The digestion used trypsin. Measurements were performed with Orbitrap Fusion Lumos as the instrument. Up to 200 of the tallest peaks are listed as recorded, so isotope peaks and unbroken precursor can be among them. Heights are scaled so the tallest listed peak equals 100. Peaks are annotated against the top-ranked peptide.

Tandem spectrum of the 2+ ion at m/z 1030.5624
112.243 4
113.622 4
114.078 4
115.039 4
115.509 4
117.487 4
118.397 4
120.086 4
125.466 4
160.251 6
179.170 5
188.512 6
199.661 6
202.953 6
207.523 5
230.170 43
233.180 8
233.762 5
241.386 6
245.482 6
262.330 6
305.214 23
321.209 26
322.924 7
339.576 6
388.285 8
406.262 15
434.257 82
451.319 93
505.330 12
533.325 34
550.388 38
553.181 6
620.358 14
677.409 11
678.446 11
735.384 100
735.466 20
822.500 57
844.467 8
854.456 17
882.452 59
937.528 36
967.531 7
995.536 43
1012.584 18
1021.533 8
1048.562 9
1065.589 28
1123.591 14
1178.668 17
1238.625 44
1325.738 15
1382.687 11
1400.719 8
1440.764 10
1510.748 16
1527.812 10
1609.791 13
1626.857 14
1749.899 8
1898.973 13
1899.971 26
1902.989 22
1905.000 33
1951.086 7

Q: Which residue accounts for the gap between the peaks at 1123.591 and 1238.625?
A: Taking the difference yields 115.034, in agreement with aspartate (D), residue mass 115.027.

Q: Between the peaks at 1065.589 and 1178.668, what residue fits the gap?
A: The gap amounts to 113.079; the matching residue is leucine or isoleucine (L/I) at residue mass 113.084.

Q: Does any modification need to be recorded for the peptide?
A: Yes, the peptide is modified: a TMTpro tag on the N-terminus and a TMTpro tag on K13.

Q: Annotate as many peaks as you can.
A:
305.214	whole tag
406.262	a1
434.257	b1
451.319	y1
505.330	a2
533.325	b2
550.388	y2
620.358	b3
678.446	y3
735.384	b4
735.466	y4
822.500	y5
854.456	a5
882.452	b5
937.528	y6
995.536	b6
1048.562	y7-NH3
1065.589	y7
1123.591	b7
1178.668	y8
1238.625	b8
1325.738	y9
1382.687	b10
1440.764	y10
1609.791	b12
1626.857	y12

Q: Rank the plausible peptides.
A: [TMTpro]-EVSDFIQDSGQVK[TMTpro], 0.99

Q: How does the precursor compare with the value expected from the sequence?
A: Since the calculated m/z is 1030.5614, the error works out to +1.0 ppm.